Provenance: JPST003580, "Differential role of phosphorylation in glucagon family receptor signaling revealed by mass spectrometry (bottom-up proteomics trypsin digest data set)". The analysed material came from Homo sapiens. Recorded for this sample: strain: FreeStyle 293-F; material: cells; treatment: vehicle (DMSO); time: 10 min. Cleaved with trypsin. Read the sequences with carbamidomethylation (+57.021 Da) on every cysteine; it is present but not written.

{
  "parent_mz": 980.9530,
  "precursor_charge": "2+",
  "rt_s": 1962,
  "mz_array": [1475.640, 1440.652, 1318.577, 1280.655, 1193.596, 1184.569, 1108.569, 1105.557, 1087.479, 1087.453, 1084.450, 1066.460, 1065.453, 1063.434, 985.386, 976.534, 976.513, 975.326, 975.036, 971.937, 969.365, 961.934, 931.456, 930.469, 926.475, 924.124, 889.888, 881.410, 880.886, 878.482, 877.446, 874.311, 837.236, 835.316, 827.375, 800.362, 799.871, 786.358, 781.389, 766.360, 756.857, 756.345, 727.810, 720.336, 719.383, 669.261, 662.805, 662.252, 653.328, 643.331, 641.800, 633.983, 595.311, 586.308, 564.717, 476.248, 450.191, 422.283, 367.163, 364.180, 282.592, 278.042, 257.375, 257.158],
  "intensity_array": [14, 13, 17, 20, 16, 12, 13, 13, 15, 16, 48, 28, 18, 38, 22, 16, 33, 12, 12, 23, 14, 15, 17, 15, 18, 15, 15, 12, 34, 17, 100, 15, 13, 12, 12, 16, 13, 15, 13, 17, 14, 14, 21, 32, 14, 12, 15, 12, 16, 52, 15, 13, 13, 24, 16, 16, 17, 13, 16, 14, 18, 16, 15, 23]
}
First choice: SLYSACSSEVPHGPVDQK [0.75]; anything else [0.25]
Explained peaks: 877.446: y8 | 643.331: y6 | 1084.450: b10 | 880.886: y16++ | 976.513: y9 | 720.336: y13++ | 1066.460: b10-H2O | 586.308: y5 | 971.937: prec-H2O++ | 257.158: y2-H2O | 985.386: b9 | 727.810: b14-H2O++ | 1318.577: b12 | 786.358: b15++ | 364.180: b3 | 1105.557: y10